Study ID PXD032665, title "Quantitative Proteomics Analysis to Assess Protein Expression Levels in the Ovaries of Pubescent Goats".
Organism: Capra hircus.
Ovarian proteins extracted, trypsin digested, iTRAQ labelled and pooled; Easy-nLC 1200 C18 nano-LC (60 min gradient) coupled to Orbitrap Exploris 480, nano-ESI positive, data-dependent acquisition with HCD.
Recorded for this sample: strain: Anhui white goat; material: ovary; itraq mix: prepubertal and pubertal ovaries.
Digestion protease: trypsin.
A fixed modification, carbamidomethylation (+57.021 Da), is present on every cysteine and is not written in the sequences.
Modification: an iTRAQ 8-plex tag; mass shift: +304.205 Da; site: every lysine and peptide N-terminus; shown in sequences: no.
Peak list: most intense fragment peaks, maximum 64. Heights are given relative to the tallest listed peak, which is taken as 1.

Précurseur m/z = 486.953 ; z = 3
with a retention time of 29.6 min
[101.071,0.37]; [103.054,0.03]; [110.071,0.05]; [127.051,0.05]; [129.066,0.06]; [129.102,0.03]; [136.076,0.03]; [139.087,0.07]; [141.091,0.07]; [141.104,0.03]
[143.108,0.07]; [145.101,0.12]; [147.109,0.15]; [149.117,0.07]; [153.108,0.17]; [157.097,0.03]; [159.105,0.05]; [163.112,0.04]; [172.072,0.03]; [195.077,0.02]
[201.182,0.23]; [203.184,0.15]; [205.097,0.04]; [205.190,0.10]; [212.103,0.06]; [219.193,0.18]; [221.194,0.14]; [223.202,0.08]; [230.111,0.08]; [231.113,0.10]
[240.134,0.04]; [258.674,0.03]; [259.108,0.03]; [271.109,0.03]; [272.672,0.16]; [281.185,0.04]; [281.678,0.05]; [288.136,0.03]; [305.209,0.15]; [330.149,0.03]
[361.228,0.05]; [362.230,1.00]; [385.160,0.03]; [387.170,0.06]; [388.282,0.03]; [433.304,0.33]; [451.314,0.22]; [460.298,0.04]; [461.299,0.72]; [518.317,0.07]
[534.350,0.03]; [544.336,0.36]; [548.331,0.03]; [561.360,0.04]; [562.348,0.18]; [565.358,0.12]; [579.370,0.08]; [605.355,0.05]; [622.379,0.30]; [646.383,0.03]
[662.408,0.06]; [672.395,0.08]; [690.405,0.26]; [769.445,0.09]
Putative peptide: GVTQFGNK
Reliability: confident, 99%
Also possible: none
Modifications: only the fixed ones
Formula: C51[13C]14H107N17[15N]2O18
Monoisotopic mass: 1457.8452 Da
Share of listed intensity explained: 60%
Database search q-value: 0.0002
Protein: Cleavage and polyadenylation specificity factor subunit 5 (NUDT21, A0A452G8A2)
Species: Capra hircus
Residues the ladder does not order: none
Peak annotations:
[101.071,0.37] [imm. Q]; [103.054,0.03] [unassigned]; [110.071,0.05] [unassigned]; [127.051,0.05] [unassigned]; [129.066,0.06] [unassigned]; [129.102,0.03] [unassigned]; [136.076,0.03] [unassigned]; [139.087,0.07] [unassigned]; [141.091,0.07] [unassigned]; [141.104,0.03] [unassigned]
[143.108,0.07] [unassigned]; [145.101,0.12] [unassigned]; [147.109,0.15] [unassigned]; [149.117,0.07] [unassigned]; [153.108,0.17] [unassigned]; [157.097,0.03] [unassigned]; [159.105,0.05] [unassigned]; [163.112,0.04] [unassigned]; [172.072,0.03] [GN internal]; [195.077,0.02] [unassigned]
[201.182,0.23] [unassigned]; [203.184,0.15] [unassigned]; [205.097,0.04] [FG internal]; [205.190,0.10] [unassigned]; [212.103,0.06] [TQ-H2O internal]; [219.193,0.18] [unassigned]; [221.194,0.14] [unassigned]; [223.202,0.08] [unassigned]; [230.111,0.08] [TQ internal]; [231.113,0.10] [unassigned]
[240.134,0.04] [unassigned]; [258.674,0.03] [unassigned]; [259.108,0.03] [unassigned]; [271.109,0.03] [unassigned]; [272.672,0.16] [unassigned]; [281.185,0.04] [unassigned]; [281.678,0.05] [unassigned]; [288.136,0.03] [unassigned]; [305.209,0.15] [intact tag]; [330.149,0.03] [unassigned]
[361.228,0.05] [unassigned]; [362.230,1.00] [b1]; [385.160,0.03] [unassigned]; [387.170,0.06] [unassigned]; [388.282,0.03] [unassigned]; [433.304,0.33] [a2]; [451.314,0.22] [y1]; [460.298,0.04] [unassigned]; [461.299,0.72] [b2]; [518.317,0.07] [unassigned]
[534.350,0.03] [a3]; [544.336,0.36] [b3-H2O]; [548.331,0.03] [y2-NH3]; [561.360,0.04] [unassigned]; [562.348,0.18] [b3]; [565.358,0.12] [y2]; [579.370,0.08] [unassigned]; [605.355,0.05] [y3-NH3]; [622.379,0.30] [y3]; [646.383,0.03] [unassigned]
[662.408,0.06] [a4]; [672.395,0.08] [b4-H2O]; [690.405,0.26] [b4]; [769.445,0.09] [y4]